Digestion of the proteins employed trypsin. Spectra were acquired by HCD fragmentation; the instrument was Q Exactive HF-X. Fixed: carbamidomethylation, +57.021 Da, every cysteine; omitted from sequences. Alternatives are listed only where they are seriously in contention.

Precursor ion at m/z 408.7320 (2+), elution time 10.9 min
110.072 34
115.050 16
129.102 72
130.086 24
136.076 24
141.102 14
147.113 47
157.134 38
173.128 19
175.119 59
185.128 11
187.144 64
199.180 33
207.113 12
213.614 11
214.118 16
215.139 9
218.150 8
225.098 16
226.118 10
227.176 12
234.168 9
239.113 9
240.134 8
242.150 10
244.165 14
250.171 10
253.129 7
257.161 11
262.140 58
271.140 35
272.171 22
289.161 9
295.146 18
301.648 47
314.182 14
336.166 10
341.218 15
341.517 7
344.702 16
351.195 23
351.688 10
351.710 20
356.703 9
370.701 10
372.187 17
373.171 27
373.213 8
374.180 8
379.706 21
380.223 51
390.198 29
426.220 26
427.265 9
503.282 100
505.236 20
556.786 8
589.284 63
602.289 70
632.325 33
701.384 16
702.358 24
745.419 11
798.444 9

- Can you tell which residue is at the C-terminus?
  Lysine (K).

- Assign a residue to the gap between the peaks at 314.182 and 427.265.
  A difference of 113.083 is observed; it matches leucine or isoleucine (L/I), residue mass 113.084.

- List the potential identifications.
  QGKLQDK 98%

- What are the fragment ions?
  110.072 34 ?
115.050 16 ?
129.102 72 y1-H2O
130.086 24 y1-NH3
136.076 24 ?
141.102 14 ?
147.113 47 y1
157.134 38 ?
173.128 19 ?
175.119 59 ?
185.128 11 ?
187.144 64 ?
199.180 33 ?
207.113 12 ?
213.614 11 ?
214.118 16 ?
215.139 9 ?
218.150 8 ?
225.098 16 ?
226.118 10 ?
227.176 12 ?
234.168 9 ?
239.113 9 ?
240.134 8 ?
242.150 10 ?
244.165 14 ?
250.171 10 ?
253.129 7 ?
257.161 11 ?
262.140 58 y2
271.140 35 ?
272.171 22 ?
289.161 9 ?
295.146 18 ?
301.648 47 ?
314.182 14 b3
336.166 10 ?
341.218 15 ?
341.517 7 ?
344.702 16 y6++
351.195 23 ?
351.688 10 ?
351.710 20 ?
356.703 9 ?
370.701 10 ?
372.187 17 y3-H2O
373.171 27 y3-NH3
373.213 8 ?
374.180 8 ?
379.706 21 ?
380.223 51 ?
390.198 29 y3
426.220 26 ?
427.265 9 b4
503.282 100 y4
505.236 20 ?
556.786 8 ?
589.284 63 ?
602.289 70 ?
632.325 33 ?
701.384 16 ?
702.358 24 ?
745.419 11 ?
798.444 9 ?

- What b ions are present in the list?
  b3 and b4.

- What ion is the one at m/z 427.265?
  m/z 427.265, ion b4, the first 4 residues (QGKL), charge 1+.

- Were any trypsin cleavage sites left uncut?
  1 found, after K3.

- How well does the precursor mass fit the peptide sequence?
  The deviation from the calculated m/z of 408.7323 is -0.8 ppm.